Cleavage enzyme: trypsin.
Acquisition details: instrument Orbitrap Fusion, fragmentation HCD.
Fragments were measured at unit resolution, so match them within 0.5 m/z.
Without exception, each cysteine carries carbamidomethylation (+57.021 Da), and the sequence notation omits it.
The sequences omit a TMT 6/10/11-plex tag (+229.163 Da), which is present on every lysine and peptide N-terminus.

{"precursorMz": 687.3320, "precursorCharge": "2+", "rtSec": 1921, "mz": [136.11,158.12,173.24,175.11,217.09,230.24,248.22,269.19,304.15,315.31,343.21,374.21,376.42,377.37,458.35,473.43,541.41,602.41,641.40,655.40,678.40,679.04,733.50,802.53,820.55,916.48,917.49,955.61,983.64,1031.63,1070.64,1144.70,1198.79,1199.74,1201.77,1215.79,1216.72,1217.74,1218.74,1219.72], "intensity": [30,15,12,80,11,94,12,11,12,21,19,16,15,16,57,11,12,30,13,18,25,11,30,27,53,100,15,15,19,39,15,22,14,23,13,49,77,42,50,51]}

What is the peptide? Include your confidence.
1. LDGSMSYSER | 0.99

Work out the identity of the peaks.
ion	m/z
imm Y	136.11
y1-NH3	158.12
y1	175.11
y2	304.15
a1	315.31
b1	343.21
y3-NH3	374.21
b2	458.35
b4	602.41
y5	641.40
precursor-H2O²⁺	678.40
b5	733.50
b6-H2O	802.53
b6	820.55
y8	916.48
y8 M+1	917.49
a7	955.61
b7	983.64
y9	1031.63
b8	1070.64
b9	1199.74

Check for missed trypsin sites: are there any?
No site was missed.

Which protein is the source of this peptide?
Lymphoid-specific helicase (HELLS, Q9NRZ9), residues 645 to 654.